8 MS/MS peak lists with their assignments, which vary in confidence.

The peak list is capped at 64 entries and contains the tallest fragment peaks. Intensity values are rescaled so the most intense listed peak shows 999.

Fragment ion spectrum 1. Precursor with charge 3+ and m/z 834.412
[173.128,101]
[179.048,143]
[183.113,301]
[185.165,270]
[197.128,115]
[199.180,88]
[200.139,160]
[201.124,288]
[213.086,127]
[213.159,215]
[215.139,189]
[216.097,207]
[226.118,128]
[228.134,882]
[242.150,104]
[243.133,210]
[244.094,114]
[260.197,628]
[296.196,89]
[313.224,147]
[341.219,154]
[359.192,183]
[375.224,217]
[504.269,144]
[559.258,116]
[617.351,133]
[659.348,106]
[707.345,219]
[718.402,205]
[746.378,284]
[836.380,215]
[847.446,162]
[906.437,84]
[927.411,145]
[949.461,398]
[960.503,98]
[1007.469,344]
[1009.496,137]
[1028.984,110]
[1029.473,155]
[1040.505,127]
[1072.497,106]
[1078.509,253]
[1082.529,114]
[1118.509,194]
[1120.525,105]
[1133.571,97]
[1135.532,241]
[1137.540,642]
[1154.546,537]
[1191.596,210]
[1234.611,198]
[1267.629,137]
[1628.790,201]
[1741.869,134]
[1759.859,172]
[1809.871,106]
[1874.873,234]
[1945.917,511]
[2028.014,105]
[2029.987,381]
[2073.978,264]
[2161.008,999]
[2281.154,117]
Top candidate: AGVLSQADYLNLVQC(cam)ETLEDLK with a sodium ion in place of a proton (+21.982 Da); the site is not settled
Confidence: probable, 90%
Lower-ranked matches: nothing close
Peaks accounted for:
[173.128,101] [internal-LS-CO]
[179.048,143] [unassigned]
[183.113,301] [internal-LS-H2O]
[185.165,270] [internal-VL-CO]
[197.128,115] [internal-TL-H2O]
[199.180,88] [unassigned]
[200.139,160] [a3]
[201.124,288] [internal-LS]
[213.086,127] [unassigned]
[213.159,215] [internal-VL]
[215.139,189] [internal-TL]
[216.097,207] [internal-SQ]
[226.118,128] [unassigned]
[228.134,882] [b3]
[242.150,104] [unassigned]
[243.133,210] [internal-LE]
[244.094,114] [unassigned]
[260.197,628] [y2]
[296.196,89] [unassigned]
[313.224,147] [a4]
[341.219,154] [b4]
[359.192,183] [unassigned]
[375.224,217] [y3]
[504.269,144] [y4]
[559.258,116] [y9-H2O++]
[617.351,133] [y5]
[659.348,106] [unassigned]
[707.345,219] [unassigned]
[718.402,205] [y6]
[746.378,284] [unassigned]
[836.380,215] [unassigned]
[847.446,162] [y7]
[906.437,84] [unassigned]
[927.411,145] [b9]
[949.461,398] [unassigned]
[960.503,98] [unassigned]
[1007.469,344] [y8]
[1009.496,137] [unassigned]
[1028.984,110] [y17-NH3++]
[1029.473,155] [unassigned]
[1040.505,127] [b10]
[1072.497,106] [y18-NH3++]
[1078.509,253] [unassigned]
[1082.529,114] [unassigned]
[1118.509,194] [y9-NH3]
[1120.525,105] [unassigned]
[1133.571,97] [unassigned]
[1135.532,241] [y9]
[1137.540,642] [y19++]
[1154.546,537] [b11]
[1191.596,210] [unassigned]
[1234.611,198] [y10]
[1267.629,137] [b12]
[1628.790,201] [unassigned]
[1741.869,134] [unassigned]
[1759.859,172] [unassigned]
[1809.871,106] [unassigned]
[1874.873,234] [y15]
[1945.917,511] [y16]
[2028.014,105] [unassigned]
[2029.987,381] [unassigned]
[2073.978,264] [y17]
[2161.008,999] [y18]
[2281.154,117] [unassigned]

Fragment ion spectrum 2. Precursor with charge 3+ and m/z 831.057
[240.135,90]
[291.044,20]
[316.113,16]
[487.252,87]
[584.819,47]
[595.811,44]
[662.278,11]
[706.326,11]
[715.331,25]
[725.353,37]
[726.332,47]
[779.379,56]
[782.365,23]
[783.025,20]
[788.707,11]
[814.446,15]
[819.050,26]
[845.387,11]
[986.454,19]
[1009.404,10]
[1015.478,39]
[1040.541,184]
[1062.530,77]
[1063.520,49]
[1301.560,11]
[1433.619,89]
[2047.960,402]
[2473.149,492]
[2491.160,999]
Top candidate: EGEKPDEKESGDKPEAQKPNEK plus a sodium ion in place of a proton (+21.982 Da), site not determined
Confidence: possible, 40%
Lower-ranked matches: something unlisted - possible, 60%
Peaks accounted for:
[240.135,90] [unassigned]
[291.044,20] [unassigned]
[316.113,16] [b3]
[487.252,87] [y4]
[584.819,47] [unassigned]
[595.811,44] [y10++]
[662.278,11] [unassigned]
[706.326,11] [b13-H2O++]
[715.331,25] [b13++]
[725.353,37] [y13++]
[726.332,47] [unassigned]
[779.379,56] [unassigned]
[782.365,23] [unassigned]
[783.025,20] [unassigned]
[788.707,11] [unassigned]
[814.446,15] [y7]
[819.050,26] [unassigned]
[845.387,11] [unassigned]
[986.454,19] [unassigned]
[1009.404,10] [unassigned]
[1015.478,39] [y18-H2O++]
[1040.541,184] [unassigned]
[1062.530,77] [y9]
[1063.520,49] [unassigned]
[1301.560,11] [b12]
[1433.619,89] [unassigned]
[2047.960,402] [y18]
[2473.149,492] [unassigned]
[2491.160,999] [precursor]

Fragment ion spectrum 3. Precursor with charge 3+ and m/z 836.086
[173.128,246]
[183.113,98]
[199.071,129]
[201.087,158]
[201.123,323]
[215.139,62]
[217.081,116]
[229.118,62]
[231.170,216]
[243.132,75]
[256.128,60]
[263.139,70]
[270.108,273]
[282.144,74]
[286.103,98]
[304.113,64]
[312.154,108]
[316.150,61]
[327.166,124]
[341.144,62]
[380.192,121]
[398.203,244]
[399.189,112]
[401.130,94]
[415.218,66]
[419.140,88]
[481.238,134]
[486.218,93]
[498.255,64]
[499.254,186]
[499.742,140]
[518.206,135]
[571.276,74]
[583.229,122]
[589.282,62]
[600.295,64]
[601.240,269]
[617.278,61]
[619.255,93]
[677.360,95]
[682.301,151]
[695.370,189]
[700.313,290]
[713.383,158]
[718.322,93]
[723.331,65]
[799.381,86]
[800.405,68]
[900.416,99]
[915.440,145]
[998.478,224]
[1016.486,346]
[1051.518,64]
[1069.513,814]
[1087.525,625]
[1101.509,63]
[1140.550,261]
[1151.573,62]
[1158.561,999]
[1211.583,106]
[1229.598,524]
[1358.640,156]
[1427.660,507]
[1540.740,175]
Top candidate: TGPAATTLSDTAAAESLVDSSEVTVI
Confidence: confident, 99%
Lower-ranked matches: nothing close
Matched intensity: 72% | Backbone bonds with an ion: 13 of 25
Peaks accounted for:
[173.128,246] [internal-LS-CO]
[183.113,98] [internal-LS-H2O]
[199.071,129] [internal-DT-H2O]
[201.087,158] [internal-AE]
[201.123,323] [internal-LS]
[215.139,62] [internal-TL]
[217.081,116] [internal-DT]
[229.118,62] [internal-EV]
[231.170,216] [y2]
[243.132,75] [unassigned]
[256.128,60] [b3]
[263.139,70] [unassigned]
[270.108,273] [unassigned]
[282.144,74] [unassigned]
[286.103,98] [internal-SDT-H2O]
[304.113,64] [internal-SDT]
[312.154,108] [unassigned]
[316.150,61] [internal-LSD]
[327.166,124] [b4]
[341.144,62] [unassigned]
[380.192,121] [b5-H2O]
[398.203,244] [b5]
[399.189,112] [unassigned]
[401.130,94] [unassigned]
[415.218,66] [internal-SLVD]
[419.140,88] [internal-DSSE]
[481.238,134] [b6-H2O]
[486.218,93] [unassigned]
[498.255,64] [unassigned]
[499.254,186] [b6]
[499.742,140] [unassigned]
[518.206,135] [unassigned]
[571.276,74] [unassigned]
[583.229,122] [unassigned]
[589.282,62] [unassigned]
[600.295,64] [b7]
[601.240,269] [unassigned]
[617.278,61] [unassigned]
[619.255,93] [unassigned]
[677.360,95] [unassigned]
[682.301,151] [unassigned]
[695.370,189] [b8-H2O]
[700.313,290] [unassigned]
[713.383,158] [b8]
[718.322,93] [unassigned]
[723.331,65] [unassigned]
[799.381,86] [unassigned]
[800.405,68] [unassigned]
[900.416,99] [unassigned]
[915.440,145] [b10]
[998.478,224] [b11-H2O]
[1016.486,346] [b11]
[1051.518,64] [unassigned]
[1069.513,814] [b12-H2O]
[1087.525,625] [b12]
[1101.509,63] [unassigned]
[1140.550,261] [b13-H2O]
[1151.573,62] [unassigned]
[1158.561,999] [b13]
[1211.583,106] [b14-H2O]
[1229.598,524] [b14]
[1358.640,156] [b15]
[1427.660,507] [b16-H2O]
[1540.740,175] [b17-H2O]

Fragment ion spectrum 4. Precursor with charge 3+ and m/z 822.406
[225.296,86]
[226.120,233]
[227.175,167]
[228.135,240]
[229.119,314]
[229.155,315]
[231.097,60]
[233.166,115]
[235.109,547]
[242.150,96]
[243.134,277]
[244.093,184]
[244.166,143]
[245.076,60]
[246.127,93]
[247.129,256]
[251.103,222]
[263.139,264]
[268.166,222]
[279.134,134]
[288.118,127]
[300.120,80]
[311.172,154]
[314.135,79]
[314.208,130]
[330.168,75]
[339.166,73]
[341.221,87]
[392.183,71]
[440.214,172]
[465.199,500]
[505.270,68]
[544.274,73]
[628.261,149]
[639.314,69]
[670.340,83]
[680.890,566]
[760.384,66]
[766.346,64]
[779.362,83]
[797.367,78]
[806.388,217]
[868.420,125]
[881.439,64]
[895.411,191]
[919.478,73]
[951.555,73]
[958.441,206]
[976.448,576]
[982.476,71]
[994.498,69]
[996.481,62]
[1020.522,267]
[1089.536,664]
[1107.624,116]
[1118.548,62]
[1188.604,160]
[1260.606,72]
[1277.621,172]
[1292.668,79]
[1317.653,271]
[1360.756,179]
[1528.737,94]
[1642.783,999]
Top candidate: HLSDH(cam)LSELVEQTLSDLEQSK
Confidence: unlikely, 15%
Lower-ranked matches: H(cam)LSDHLSELVEQTLSDLEQSK - unlikely, 10%; (cam)-HLSDHLSELVEQTLSDLEQSK - unlikely, 10%; something unlisted - likely, 65%
Positional isomers that this scan does not fully resolve.
Peaks accounted for, assuming the first:
[225.296,86] [unassigned]
[226.120,233] [unassigned]
[227.175,167] [unassigned]
[228.135,240] [unassigned]
[229.119,314] [unassigned]
[229.155,315] [unassigned]
[231.097,60] [unassigned]
[233.166,115] [unassigned]
[235.109,547] [unassigned]
[242.150,96] [unassigned]
[243.134,277] [unassigned]
[244.093,184] [unassigned]
[244.166,143] [unassigned]
[245.076,60] [unassigned]
[246.127,93] [y4++]
[247.129,256] [unassigned]
[251.103,222] [unassigned]
[263.139,264] [unassigned]
[268.166,222] [unassigned]
[279.134,134] [unassigned]
[288.118,127] [unassigned]
[300.120,80] [unassigned]
[311.172,154] [unassigned]
[314.135,79] [unassigned]
[314.208,130] [unassigned]
[330.168,75] [internal-LSE]
[339.166,73] [unassigned]
[341.221,87] [unassigned]
[392.183,71] [unassigned]
[440.214,172] [unassigned]
[465.199,500] [unassigned]
[505.270,68] [unassigned]
[544.274,73] [unassigned]
[628.261,149] [unassigned]
[639.314,69] [y11++]
[670.340,83] [unassigned]
[680.890,566] [unassigned]
[760.384,66] [unassigned]
[766.346,64] [unassigned]
[779.362,83] [unassigned]
[797.367,78] [unassigned]
[806.388,217] [y7]
[868.420,125] [unassigned]
[881.439,64] [unassigned]
[895.411,191] [unassigned]
[919.478,73] [y8]
[951.555,73] [unassigned]
[958.441,206] [b8-H2O]
[976.448,576] [b8]
[982.476,71] [unassigned]
[994.498,69] [unassigned]
[996.481,62] [unassigned]
[1020.522,267] [y9]
[1089.536,664] [b9]
[1107.624,116] [unassigned]
[1118.548,62] [unassigned]
[1188.604,160] [b10]
[1260.606,72] [y11-NH3]
[1277.621,172] [y11]
[1292.668,79] [unassigned]
[1317.653,271] [b11]
[1360.756,179] [unassigned]
[1528.737,94] [b13-H2O]
[1642.783,999] [unassigned]

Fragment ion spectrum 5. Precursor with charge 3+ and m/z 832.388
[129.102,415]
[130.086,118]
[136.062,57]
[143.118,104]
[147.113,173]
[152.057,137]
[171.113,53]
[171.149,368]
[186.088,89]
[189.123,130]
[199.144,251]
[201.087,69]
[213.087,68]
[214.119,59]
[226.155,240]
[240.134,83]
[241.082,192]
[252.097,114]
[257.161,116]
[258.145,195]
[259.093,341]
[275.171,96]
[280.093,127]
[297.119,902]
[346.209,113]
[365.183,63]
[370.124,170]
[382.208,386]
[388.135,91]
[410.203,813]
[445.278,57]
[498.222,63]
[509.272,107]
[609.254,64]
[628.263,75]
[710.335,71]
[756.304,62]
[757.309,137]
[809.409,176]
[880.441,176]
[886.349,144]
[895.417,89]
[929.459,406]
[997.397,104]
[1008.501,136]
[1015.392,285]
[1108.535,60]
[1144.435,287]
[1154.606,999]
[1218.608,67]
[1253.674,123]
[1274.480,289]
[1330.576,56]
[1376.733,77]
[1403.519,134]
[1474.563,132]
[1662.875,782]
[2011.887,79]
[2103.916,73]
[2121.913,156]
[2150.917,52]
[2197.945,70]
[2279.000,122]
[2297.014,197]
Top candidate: VVVGEHNLSQNDGTEQYVNVQK, carrying a calcium ion in place of two protons (+37.947 Da) at an undetermined site
Confidence: possible, 40%
Lower-ranked matches: something unlisted - possible, 60%
Peaks accounted for:
[129.102,415] [y1-H2O]
[130.086,118] [y1-NH3]
[136.062,57] [unassigned]
[143.118,104] [unassigned]
[147.113,173] [y1]
[152.057,137] [unassigned]
[171.113,53] [unassigned]
[171.149,368] [a2]
[186.088,89] [unassigned]
[189.123,130] [unassigned]
[199.144,251] [b2]
[201.087,69] [unassigned]
[213.087,68] [unassigned]
[214.119,59] [unassigned]
[226.155,240] [unassigned]
[240.134,83] [unassigned]
[241.082,192] [unassigned]
[252.097,114] [unassigned]
[257.161,116] [y2-H2O]
[258.145,195] [y2-NH3]
[259.093,341] [unassigned]
[275.171,96] [y2]
[280.093,127] [unassigned]
[297.119,902] [unassigned]
[346.209,113] [unassigned]
[365.183,63] [unassigned]
[370.124,170] [unassigned]
[382.208,386] [unassigned]
[388.135,91] [unassigned]
[410.203,813] [unassigned]
[445.278,57] [unassigned]
[498.222,63] [unassigned]
[509.272,107] [unassigned]
[609.254,64] [unassigned]
[628.263,75] [unassigned]
[710.335,71] [unassigned]
[756.304,62] [unassigned]
[757.309,137] [unassigned]
[809.409,176] [unassigned]
[880.441,176] [unassigned]
[886.349,144] [unassigned]
[895.417,89] [unassigned]
[929.459,406] [unassigned]
[997.397,104] [unassigned]
[1008.501,136] [unassigned]
[1015.392,285] [unassigned]
[1108.535,60] [unassigned]
[1144.435,287] [unassigned]
[1154.606,999] [unassigned]
[1218.608,67] [unassigned]
[1253.674,123] [unassigned]
[1274.480,289] [unassigned]
[1330.576,56] [unassigned]
[1376.733,77] [unassigned]
[1403.519,134] [unassigned]
[1474.563,132] [unassigned]
[1662.875,782] [unassigned]
[2011.887,79] [y17]
[2103.916,73] [b19-H2O]
[2121.913,156] [b19]
[2150.917,52] [unassigned]
[2197.945,70] [y19]
[2279.000,122] [y20-H2O]
[2297.014,197] [y20]

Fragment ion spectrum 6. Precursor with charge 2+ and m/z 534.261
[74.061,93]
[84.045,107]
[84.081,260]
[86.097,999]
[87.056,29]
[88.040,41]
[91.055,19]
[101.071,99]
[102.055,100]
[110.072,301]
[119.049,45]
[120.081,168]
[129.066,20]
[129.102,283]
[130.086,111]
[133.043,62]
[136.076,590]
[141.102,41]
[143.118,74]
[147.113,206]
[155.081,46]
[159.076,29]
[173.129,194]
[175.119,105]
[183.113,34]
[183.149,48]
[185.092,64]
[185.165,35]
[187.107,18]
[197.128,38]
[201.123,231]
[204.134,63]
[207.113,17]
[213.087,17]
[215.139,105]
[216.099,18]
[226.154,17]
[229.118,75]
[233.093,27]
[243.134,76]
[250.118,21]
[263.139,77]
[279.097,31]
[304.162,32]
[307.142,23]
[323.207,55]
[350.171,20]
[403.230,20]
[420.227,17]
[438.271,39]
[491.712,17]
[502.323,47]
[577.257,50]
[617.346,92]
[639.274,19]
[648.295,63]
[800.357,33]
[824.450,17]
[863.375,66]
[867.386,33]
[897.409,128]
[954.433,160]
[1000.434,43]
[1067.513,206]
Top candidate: LGPGVSDIC(cam)K and a sodium ion in place of a proton (+21.982 Da), position not fixed by the fragments
Confidence: likely, 75%
Lower-ranked matches: something unlisted - unlikely, 25%
Peaks accounted for:
[74.061,93] [unassigned]
[84.045,107] [unassigned]
[84.081,260] [imm(K-NH3)]
[86.097,999] [imm(L/I)]
[87.056,29] [unassigned]
[88.040,41] [unassigned]
[91.055,19] [unassigned]
[101.071,99] [unassigned]
[102.055,100] [unassigned]
[110.072,301] [unassigned]
[119.049,45] [unassigned]
[120.081,168] [unassigned]
[129.066,20] [unassigned]
[129.102,283] [y1-H2O]
[130.086,111] [y1-NH3]
[133.043,62] [imm(C(cam))]
[136.076,590] [unassigned]
[141.102,41] [unassigned]
[143.118,74] [a2]
[147.113,206] [y1]
[155.081,46] [unassigned]
[159.076,29] [unassigned]
[173.129,194] [unassigned]
[175.119,105] [unassigned]
[183.113,34] [unassigned]
[183.149,48] [unassigned]
[185.092,64] [unassigned]
[185.165,35] [unassigned]
[187.107,18] [unassigned]
[197.128,38] [unassigned]
[201.123,231] [unassigned]
[204.134,63] [unassigned]
[207.113,17] [unassigned]
[213.087,17] [unassigned]
[215.139,105] [unassigned]
[216.099,18] [unassigned]
[226.154,17] [unassigned]
[229.118,75] [unassigned]
[233.093,27] [unassigned]
[243.134,76] [unassigned]
[250.118,21] [unassigned]
[263.139,77] [unassigned]
[279.097,31] [unassigned]
[304.162,32] [unassigned]
[307.142,23] [y2]
[323.207,55] [unassigned]
[350.171,20] [unassigned]
[403.230,20] [unassigned]
[420.227,17] [y3]
[438.271,39] [unassigned]
[491.712,17] [unassigned]
[502.323,47] [unassigned]
[577.257,50] [unassigned]
[617.346,92] [unassigned]
[639.274,19] [unassigned]
[648.295,63] [b7]
[800.357,33] [y7]
[824.450,17] [unassigned]
[863.375,66] [unassigned]
[867.386,33] [unassigned]
[897.409,128] [y8]
[954.433,160] [y9]
[1000.434,43] [unassigned]
[1067.513,206] [precursor]

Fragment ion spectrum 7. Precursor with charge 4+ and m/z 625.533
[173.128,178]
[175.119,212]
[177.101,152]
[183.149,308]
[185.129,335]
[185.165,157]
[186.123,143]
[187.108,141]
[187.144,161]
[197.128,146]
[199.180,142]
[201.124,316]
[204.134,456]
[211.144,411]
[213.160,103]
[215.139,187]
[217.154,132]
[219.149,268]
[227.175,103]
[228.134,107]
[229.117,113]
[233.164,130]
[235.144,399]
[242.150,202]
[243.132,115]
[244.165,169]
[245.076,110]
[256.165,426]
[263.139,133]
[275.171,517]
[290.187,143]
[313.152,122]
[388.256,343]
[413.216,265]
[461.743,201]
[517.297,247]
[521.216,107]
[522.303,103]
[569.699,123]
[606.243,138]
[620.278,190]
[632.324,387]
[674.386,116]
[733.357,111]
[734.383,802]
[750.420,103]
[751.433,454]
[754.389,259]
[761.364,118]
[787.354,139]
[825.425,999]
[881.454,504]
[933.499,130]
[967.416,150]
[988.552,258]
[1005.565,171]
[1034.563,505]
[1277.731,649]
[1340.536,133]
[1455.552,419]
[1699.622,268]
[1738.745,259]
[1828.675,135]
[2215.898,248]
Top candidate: GIIPTNLFLQDEDEDEDELAGK plus a calcium ion in place of two protons (+37.947 Da), site not determined
Confidence: possible, 40%
Lower-ranked matches: something unlisted - possible, 60%
Peaks accounted for:
[173.128,178] [unassigned]
[175.119,212] [unassigned]
[177.101,152] [unassigned]
[183.149,308] [unassigned]
[185.129,335] [unassigned]
[185.165,157] [unassigned]
[186.123,143] [y2-H2O]
[187.108,141] [y2-NH3]
[187.144,161] [unassigned]
[197.128,146] [unassigned]
[199.180,142] [unassigned]
[201.124,316] [unassigned]
[204.134,456] [y2]
[211.144,411] [unassigned]
[213.160,103] [unassigned]
[215.139,187] [unassigned]
[217.154,132] [unassigned]
[219.149,268] [unassigned]
[227.175,103] [unassigned]
[228.134,107] [unassigned]
[229.117,113] [unassigned]
[233.164,130] [unassigned]
[235.144,399] [unassigned]
[242.150,202] [unassigned]
[243.132,115] [unassigned]
[244.165,169] [unassigned]
[245.076,110] [unassigned]
[256.165,426] [unassigned]
[263.139,133] [unassigned]
[275.171,517] [y3]
[290.187,143] [unassigned]
[313.152,122] [unassigned]
[388.256,343] [y4]
[413.216,265] [unassigned]
[461.743,201] [unassigned]
[517.297,247] [y5]
[521.216,107] [unassigned]
[522.303,103] [unassigned]
[569.699,123] [unassigned]
[606.243,138] [unassigned]
[620.278,190] [unassigned]
[632.324,387] [y6]
[674.386,116] [unassigned]
[733.357,111] [unassigned]
[734.383,802] [unassigned]
[750.420,103] [unassigned]
[751.433,454] [unassigned]
[754.389,259] [unassigned]
[761.364,118] [y7]
[787.354,139] [unassigned]
[825.425,999] [unassigned]
[881.454,504] [unassigned]
[933.499,130] [unassigned]
[967.416,150] [unassigned]
[988.552,258] [unassigned]
[1005.565,171] [unassigned]
[1034.563,505] [unassigned]
[1277.731,649] [unassigned]
[1340.536,133] [unassigned]
[1455.552,419] [unassigned]
[1699.622,268] [unassigned]
[1738.745,259] [b15]
[1828.675,135] [unassigned]
[2215.898,248] [y19]

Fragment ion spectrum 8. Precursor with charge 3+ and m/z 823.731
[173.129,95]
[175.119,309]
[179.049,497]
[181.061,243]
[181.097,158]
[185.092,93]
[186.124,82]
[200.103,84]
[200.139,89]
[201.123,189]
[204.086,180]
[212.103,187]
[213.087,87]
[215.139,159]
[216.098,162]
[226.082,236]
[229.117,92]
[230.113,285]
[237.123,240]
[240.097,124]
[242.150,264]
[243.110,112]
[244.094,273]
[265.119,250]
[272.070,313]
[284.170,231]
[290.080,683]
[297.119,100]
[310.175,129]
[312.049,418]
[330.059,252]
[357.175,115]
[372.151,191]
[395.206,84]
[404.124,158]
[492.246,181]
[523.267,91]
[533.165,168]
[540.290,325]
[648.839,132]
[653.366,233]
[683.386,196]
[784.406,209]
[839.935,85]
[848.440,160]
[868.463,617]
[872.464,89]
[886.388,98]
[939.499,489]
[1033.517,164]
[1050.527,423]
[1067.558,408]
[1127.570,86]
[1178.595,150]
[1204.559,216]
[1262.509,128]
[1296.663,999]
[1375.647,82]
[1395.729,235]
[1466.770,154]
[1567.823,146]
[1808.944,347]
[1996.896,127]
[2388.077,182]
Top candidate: C(cam)Q(deam)NEQLQTAVTQQASQIQQHK
Confidence: probable, 95%
Lower-ranked matches: nothing close
Matched intensity: 61% | Backbone bonds with an ion: 15 of 20
Peaks accounted for:
[173.129,95] [internal-VT-CO]
[175.119,309] [unassigned]
[179.049,497] [unassigned]
[181.061,243] [unassigned]
[181.097,158] [unassigned]
[185.092,93] [unassigned]
[186.124,82] [unassigned]
[200.103,84] [internal-QA]
[200.139,89] [unassigned]
[201.123,189] [internal-VT]
[204.086,180] [unassigned]
[212.103,187] [internal-QT-H2O]
[213.087,87] [unassigned]
[215.139,159] [unassigned]
[216.098,162] [internal-SQ]
[226.082,236] [unassigned]
[229.117,92] [unassigned]
[230.113,285] [internal-QT]
[237.123,240] [unassigned]
[240.097,124] [unassigned]
[242.150,264] [internal-QL]
[243.110,112] [unassigned]
[244.094,273] [internal-Q(deam)N]
[265.119,250] [unassigned]
[272.070,313] [b2-H2O]
[284.170,231] [y2]
[290.080,683] [b2]
[297.119,100] [unassigned]
[310.175,129] [unassigned]
[312.049,418] [unassigned]
[330.059,252] [unassigned]
[357.175,115] [unassigned]
[372.151,191] [internal-NEQ]
[395.206,84] [y3-NH3]
[404.124,158] [b3]
[492.246,181] [unassigned]
[523.267,91] [y4-NH3]
[533.165,168] [b4]
[540.290,325] [y4]
[648.839,132] [y11++]
[653.366,233] [y5]
[683.386,196] [unassigned]
[784.406,209] [y14++]
[839.935,85] [y15-NH3++]
[848.440,160] [y15++]
[868.463,617] [y7]
[872.464,89] [unassigned]
[886.388,98] [unassigned]
[939.499,489] [y8]
[1033.517,164] [unassigned]
[1050.527,423] [y9-NH3]
[1067.558,408] [y9]
[1127.570,86] [unassigned]
[1178.595,150] [y10-NH3]
[1204.559,216] [unassigned]
[1262.509,128] [unassigned]
[1296.663,999] [y11]
[1375.647,82] [unassigned]
[1395.729,235] [y12]
[1466.770,154] [y13]
[1567.823,146] [y14]
[1808.944,347] [y16]
[1996.896,127] [unassigned]
[2388.077,182] [unassigned]

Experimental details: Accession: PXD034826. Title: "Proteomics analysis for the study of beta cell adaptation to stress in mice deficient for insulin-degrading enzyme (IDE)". Taxonomy: Mus musculus. enzyme=trypsin. The experiment used timsTOF as its mass spectrometer. Where isotope peaks gave a fragment's charge, it was converted to its singly charged m/z.